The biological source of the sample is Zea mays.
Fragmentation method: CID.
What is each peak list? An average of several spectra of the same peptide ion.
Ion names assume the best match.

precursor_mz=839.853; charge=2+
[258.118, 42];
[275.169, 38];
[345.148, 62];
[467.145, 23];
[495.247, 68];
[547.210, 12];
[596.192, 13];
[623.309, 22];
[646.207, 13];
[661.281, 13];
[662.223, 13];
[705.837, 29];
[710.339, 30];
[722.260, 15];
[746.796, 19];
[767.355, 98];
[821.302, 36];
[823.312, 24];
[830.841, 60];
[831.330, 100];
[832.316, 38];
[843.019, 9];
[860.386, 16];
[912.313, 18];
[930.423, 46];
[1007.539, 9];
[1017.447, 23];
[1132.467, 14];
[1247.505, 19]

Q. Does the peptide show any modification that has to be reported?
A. Modifications to report: none.

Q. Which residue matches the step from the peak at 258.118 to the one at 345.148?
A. Peak-to-peak difference 87.030; matches serine (S), residue mass 87.032.

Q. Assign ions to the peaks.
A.
| m/z | ion |
|---|---|
| 275.169 | y3 |
| 495.247 | y5 |
| 623.309 | y6 |
| 710.339 | y7 |
| 767.355 | y8 |
| 930.423 | y9 |
| 1017.447 | y10 |
| 1132.467 | y11 |
| 1247.505 | y12 |
| 746.796 | y15^2 |
| 258.118 | b2 |
| 345.148 | b3 |
| 547.210 | b5 |
| 662.223 | b6 |
| 912.313 | b8 |
| 830.841 | precursor-H2O^2 |
| 831.330 | precursor-NH3^2 |

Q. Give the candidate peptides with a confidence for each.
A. {"WASSDDSYGSQGYGAK": "99%"}